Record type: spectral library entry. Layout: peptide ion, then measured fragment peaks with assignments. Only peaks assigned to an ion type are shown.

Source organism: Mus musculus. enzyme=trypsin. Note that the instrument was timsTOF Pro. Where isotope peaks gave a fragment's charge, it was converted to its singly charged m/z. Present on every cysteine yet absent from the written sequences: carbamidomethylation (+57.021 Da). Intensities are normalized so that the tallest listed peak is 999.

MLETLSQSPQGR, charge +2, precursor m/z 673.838
<peaks>
m/z=217.137, I=35 a(2)
m/z=245.128, I=23 b(2)
m/z=326.168, I=14 internal LET-H2O
m/z=344.180, I=74 internal LET
m/z=346.176, I=31 a(3)
m/z=360.193, I=15 y(3)
m/z=370.168, I=19 internal SPQG
m/z=374.177, I=63 b(3)
m/z=430.225, I=15 internal TLSQ
m/z=440.223, I=38 y(4)-NH3
m/z=457.208, I=70 b(4)-H2O
m/z=457.248, I=177 y(4)
m/z=475.219, I=86 b(4)
m/z=527.251, I=25 y(5)-NH3
m/z=544.281, I=264 y(5)
m/z=560.310, I=35 a(5)
m/z=570.292, I=59 b(5)-H2O
m/z=588.306, I=40 b(5)
m/z=654.326, I=25 y(6)-H2O
m/z=655.315, I=76 y(6)-NH3
m/z=657.332, I=36 b(6)-H2O
m/z=741.365, I=26 y(7)-H2O
m/z=742.348, I=60 y(7)-NH3
m/z=759.373, I=999 y(7)
m/z=872.461, I=440 y(8)
m/z=955.490, I=33 y(9)-H2O
m/z=973.504, I=537 y(9)
m/z=1084.530, I=67 y(10)-H2O
m/z=1102.549, I=410 y(10)
</peaks>
Estimated probability: 99%

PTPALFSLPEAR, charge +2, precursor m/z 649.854
<peaks>
m/z=246.153, I=153 y(2)
m/z=472.251, I=229 y(4)
m/z=585.332, I=191 y(5)
m/z=672.367, I=400 y(6)
m/z=819.436, I=999 y(7)
m/z=932.520, I=388 y(8)
m/z=1003.546, I=111 y(9)
m/z=1100.608, I=692 y(10)
</peaks>
Estimated probability: 99%